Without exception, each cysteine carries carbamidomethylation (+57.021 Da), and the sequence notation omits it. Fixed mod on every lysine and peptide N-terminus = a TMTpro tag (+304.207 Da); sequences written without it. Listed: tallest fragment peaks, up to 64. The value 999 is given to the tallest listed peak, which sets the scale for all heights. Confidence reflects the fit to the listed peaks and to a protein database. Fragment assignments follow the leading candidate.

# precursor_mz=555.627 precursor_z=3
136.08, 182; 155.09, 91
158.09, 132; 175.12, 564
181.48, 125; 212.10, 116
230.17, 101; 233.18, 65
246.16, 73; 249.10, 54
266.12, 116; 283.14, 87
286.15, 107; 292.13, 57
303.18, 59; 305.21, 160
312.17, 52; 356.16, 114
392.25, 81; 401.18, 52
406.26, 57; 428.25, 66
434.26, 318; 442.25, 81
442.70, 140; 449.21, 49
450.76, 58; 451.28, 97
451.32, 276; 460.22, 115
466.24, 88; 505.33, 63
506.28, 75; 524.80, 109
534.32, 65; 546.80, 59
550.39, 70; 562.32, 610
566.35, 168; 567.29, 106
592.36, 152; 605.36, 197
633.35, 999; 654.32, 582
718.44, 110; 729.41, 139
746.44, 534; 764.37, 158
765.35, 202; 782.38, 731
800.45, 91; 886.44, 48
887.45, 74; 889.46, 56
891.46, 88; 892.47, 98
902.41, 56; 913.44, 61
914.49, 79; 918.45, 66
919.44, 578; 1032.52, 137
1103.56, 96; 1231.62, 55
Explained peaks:
175.12: y1
303.18: y2
466.24: y3
567.29: y4
654.32: y5
782.38: y6
919.44: y7
460.22: y7^2+
1032.52: y8
1103.56: y9
1231.62: y10
434.26: b1
562.32: b2
633.35: b3
746.44: b4
442.25: b5^2+
506.28: b6^2+
158.09: y1-NH3
286.15: y2-NH3
449.21: y3-NH3
764.37: y6-H2O
765.35: y6-NH3
902.41: y7-NH3
729.41: b4-NH3
406.26: a1
534.32: a2
605.36: a3
718.44: a4
266.12: int(HQ)
292.13: int(YQ)
136.08: immonium Y
305.21: cleaved tag
First choice: EQALHQSTYQR, probability 99%
Chemical formula: C65[13C]7H114N20[15N]2O23
Monoisotopic mass: 1663.8603 Da
Bonds covered: 10 of 10
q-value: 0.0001
Protein match: Solute carrier family 7 member 14 (Slc7a14, Q8BXR1)
Protein positions: 685-695
Species: Mus musculus
Residues the ladder does not order: none

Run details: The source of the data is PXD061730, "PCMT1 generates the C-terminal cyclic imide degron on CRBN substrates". Species listed for the study: Homo sapiens and Mus musculus. Experimental condition: run type: fraction series; material: hippocampus; tmt channels: wild type and Crbn knockout mice (4 each); fraction: 14. The protease here was trypsin. Instrument: Orbitrap Eclipse (fragmentation by HCD).